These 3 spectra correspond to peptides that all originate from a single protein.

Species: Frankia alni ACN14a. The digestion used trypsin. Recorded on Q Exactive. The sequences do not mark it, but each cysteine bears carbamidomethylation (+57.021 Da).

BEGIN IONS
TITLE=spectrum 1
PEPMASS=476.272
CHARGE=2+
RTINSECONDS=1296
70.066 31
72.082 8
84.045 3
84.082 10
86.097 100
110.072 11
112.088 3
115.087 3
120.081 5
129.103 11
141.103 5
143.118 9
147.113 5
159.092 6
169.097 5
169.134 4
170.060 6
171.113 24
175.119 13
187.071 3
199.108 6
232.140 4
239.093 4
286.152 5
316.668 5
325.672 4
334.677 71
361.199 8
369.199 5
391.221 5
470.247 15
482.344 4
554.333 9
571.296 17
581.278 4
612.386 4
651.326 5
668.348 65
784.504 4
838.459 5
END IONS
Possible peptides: {"LGLPTTHGR": "99%"}
Ions assigned: P immonium (70.066), L/I immonium (86.097), H immonium (110.072), R-17 immonium (112.088), a2 (143.118), b2 (171.113), y1 (175.119), internal PT (199.108), y2 (232.140), y5^2+ (286.152), y6-18^2+ (325.672), y6^2+ (334.677), y3 (369.199), y7^2+ (391.221), y4 (470.247), y5 (571.296), y6-17 (651.326), y6 (668.348), y8 (838.459)

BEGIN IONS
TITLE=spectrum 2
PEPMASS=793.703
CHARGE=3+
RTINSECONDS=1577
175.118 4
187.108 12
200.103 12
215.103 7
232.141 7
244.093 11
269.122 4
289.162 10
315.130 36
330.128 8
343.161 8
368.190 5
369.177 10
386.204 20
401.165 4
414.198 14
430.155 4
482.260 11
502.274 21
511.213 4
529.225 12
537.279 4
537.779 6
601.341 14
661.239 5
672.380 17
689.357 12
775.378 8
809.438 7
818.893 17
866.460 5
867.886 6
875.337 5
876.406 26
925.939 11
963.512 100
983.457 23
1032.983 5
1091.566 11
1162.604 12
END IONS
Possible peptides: {"AGADVDVDSGDSQAQPGHAVGGVGGR": "99%"}
Ions assigned: y1 (175.118), internal DV-28 (187.108), b3 (200.103), internal DV (215.103), y2 (232.141), internal GAD (244.093), y3 (289.162), b4 (315.130), internal DVD (330.128), internal GADV (343.161), a5 (386.204), internal ADVD (401.165), b5 (414.198), y11^2+ (482.260), y6 (502.274), b6-18 (511.213), b6 (529.225), y12-17^2+ (537.779), y7 (601.341), y8 (672.380), y15^2+ (689.357), y17^2+ (775.378), y9 (809.438), y18^2+ (818.893), y10 (866.460), y19-17^2+ (867.886), y19^2+ (876.406), y20^2+ (925.939), y11 (963.512), y21^2+ (983.457), y22^2+ (1032.983), y12 (1091.566), y13 (1162.604)

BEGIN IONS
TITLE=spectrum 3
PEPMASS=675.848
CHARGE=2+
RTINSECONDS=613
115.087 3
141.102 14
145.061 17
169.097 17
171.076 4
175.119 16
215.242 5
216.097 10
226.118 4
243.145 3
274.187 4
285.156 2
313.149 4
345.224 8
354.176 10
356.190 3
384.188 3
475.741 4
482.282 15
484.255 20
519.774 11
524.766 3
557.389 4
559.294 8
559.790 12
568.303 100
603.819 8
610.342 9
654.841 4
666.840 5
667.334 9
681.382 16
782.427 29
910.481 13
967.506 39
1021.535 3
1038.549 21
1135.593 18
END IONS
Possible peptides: {"SGAPAGQTAQHAVR": "99%"}
Ions assigned: internal AP-28 (141.102), b2 (145.061), internal AP (169.097), y1 (175.119), b3 (216.097), internal GAP (226.118), y2 (274.187), a4 (285.156), b4 (313.149), y3 (345.224), internal PAGQ (354.176), a5 (356.190), b5 (384.188), y9-17^2+ (475.741), y4 (482.282), y9^2+ (484.255), y10^2+ (519.774), y11-18^2+ (559.294), y11-17^2+ (559.790), y11^2+ (568.303), y12^2+ (603.819), y5 (610.342), prec-18^2+ (666.840), prec-17^2+ (667.334), y6 (681.382), y7 (782.427), y8 (910.481), y9 (967.506), y10 (1038.549), y11 (1135.593)

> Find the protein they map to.
FAD-dependent dehydrogenase putative signal peptide (FRAAL4295, Q0RHT6).

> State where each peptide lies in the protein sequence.
LGLPTTHGR (300-308), SGAPAGQTAQHAVR (338-351), AGADVDVDSGDSQAQPGHAVGGVGGR (467-492).

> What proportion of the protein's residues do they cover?
The protein has 492 residues and they cover 49 of them (10%).